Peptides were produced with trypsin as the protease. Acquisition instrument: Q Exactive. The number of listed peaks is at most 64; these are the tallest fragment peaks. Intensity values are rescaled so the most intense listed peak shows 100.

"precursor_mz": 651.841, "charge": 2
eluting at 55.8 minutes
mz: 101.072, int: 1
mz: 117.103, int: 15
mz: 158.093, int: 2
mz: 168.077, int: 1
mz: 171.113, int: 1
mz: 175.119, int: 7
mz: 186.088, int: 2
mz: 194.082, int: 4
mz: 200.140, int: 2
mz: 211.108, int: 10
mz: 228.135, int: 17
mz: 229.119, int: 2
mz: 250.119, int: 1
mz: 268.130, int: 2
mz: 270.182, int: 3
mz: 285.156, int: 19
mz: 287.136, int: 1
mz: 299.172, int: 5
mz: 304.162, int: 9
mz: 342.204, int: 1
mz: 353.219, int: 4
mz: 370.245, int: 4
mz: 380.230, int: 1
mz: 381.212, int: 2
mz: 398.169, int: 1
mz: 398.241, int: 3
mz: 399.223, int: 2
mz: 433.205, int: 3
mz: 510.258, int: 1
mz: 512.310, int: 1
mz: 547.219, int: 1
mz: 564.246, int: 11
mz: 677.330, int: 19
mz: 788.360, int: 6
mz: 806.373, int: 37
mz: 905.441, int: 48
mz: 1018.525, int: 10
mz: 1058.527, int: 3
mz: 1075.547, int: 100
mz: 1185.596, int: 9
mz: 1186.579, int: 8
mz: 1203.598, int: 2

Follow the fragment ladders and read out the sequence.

Converting the precursor at m/z 651.841 (2+) to neutral mass gives 1301.667 Da.

y series from the C-terminal end, starting value H2O + H+ (19.018):
y1 175.119: +156.101 = R
y2 304.162: +129.043 = E
y3 433.205: +129.043 = E
y4 564.246: +131.041 = M
y5 677.330: +113.084 = L/I
y6 806.373: +129.043 = E
y7 905.441: +99.068 = V
y8 1018.525: +113.084 = L/I
y9 1075.547: +57.022 = G
y10 1203.598: +128.051 = Q
The last y ion falls 99.08 short of MH+, which corresponds to V

The b-ion series, read from the N-terminus, with a start of 1.007 (one proton):
b2 228.135: +227.128 = a mass that would fit A + R, or L/I + N, or Q + V
b3 285.156: +57.021 = G
b4 398.241: +113.085 = L/I

It matches VQGLVEIMEER, which is 1301.665 Da by calculation. Caveat: nothing in these steps tells L from I.

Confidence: 99%
Interpreted peaks:
1075.547	y9
905.441	y7
806.373	y6
677.330	y5
285.156	b3
228.135	b2
564.246	y4
211.108	b2-17
1018.525	y8
1185.596	y10-18
304.162	y2
1186.579	y10-17
175.119	y1
788.360	y6-18
299.172	int. QGL
370.245	a4
433.205	y3
270.182	int. GLV
1058.527	y9-17
398.241	b4
381.212	b4-17
186.088	int. QG
229.119	int. VE
1203.598	y10
158.093	y1-17
399.223	int. GLVE
268.130	b3-17
200.140	a2
287.136	y2-17
547.219	y4-17
342.204	int. LVE
171.113	int. GL
380.230	b4-18
101.072	Imm-Q